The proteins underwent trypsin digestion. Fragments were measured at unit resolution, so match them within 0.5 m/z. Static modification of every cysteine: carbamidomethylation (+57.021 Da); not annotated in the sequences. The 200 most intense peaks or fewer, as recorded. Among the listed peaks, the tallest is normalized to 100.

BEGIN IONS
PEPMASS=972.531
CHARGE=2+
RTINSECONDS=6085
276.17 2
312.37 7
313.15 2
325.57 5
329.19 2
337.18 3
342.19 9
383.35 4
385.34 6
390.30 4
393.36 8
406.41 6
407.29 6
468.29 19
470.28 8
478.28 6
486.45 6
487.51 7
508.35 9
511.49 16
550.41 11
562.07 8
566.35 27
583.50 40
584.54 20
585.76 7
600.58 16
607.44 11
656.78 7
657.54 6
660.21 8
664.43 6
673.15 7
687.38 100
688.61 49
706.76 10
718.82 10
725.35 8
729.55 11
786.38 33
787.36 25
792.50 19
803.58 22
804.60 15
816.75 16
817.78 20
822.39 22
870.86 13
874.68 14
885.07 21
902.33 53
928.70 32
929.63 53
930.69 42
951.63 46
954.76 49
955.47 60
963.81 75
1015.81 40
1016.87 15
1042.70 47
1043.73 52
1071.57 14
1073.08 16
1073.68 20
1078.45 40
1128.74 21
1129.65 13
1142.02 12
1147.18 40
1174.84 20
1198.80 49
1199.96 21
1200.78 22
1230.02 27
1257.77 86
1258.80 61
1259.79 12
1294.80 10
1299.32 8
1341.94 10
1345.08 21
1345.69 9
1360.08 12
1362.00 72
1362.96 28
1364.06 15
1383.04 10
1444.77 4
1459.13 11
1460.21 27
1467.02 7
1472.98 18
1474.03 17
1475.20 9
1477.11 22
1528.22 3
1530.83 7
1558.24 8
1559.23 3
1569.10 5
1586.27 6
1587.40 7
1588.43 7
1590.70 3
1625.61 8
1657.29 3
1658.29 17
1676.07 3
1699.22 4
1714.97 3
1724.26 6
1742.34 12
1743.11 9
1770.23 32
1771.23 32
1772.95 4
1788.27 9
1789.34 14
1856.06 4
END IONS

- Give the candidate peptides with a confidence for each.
  [-17.0265]-QISRDYGVLLESAGIALR (very high, 99%)

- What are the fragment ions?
  y6	600.58
y7	687.38
y8	816.75
y9	929.63
y10	1042.70
y11	1142.02
y12	1198.80
y13	1362.00
y14	1477.11
b3	312.37
b4	468.29
b5	583.50
b7	803.58
b8	902.33
b9	1015.81
b10	1128.74
b11	1257.77
b14	1472.98
b17	1770.23
y5-H2O	511.49
b5-NH3	566.35
b6-NH3	729.55
b7-NH3	786.38
a8	874.68
a14	1444.77
parent-H2O^2	963.81
b5 13C	584.54
b9 13C	1016.87
b10 13C	1129.65
y12 13C	1199.96
b11 13C	1258.80
y13 13C	1362.96
b14 13C	1474.03
b17 13C	1771.23

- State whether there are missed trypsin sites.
  Cleavage was missed after R4, for a total of 1.

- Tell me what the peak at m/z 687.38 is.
  m/z 687.38: y7, the last 7 residues (SAGIALR), charge 1+.

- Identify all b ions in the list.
  b3, b4, b5, b7, b8, b9, b10, b11, b14 and b17.

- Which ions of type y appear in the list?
  y6, y7, y8, y9, y10, y11, y12, y13 and y14.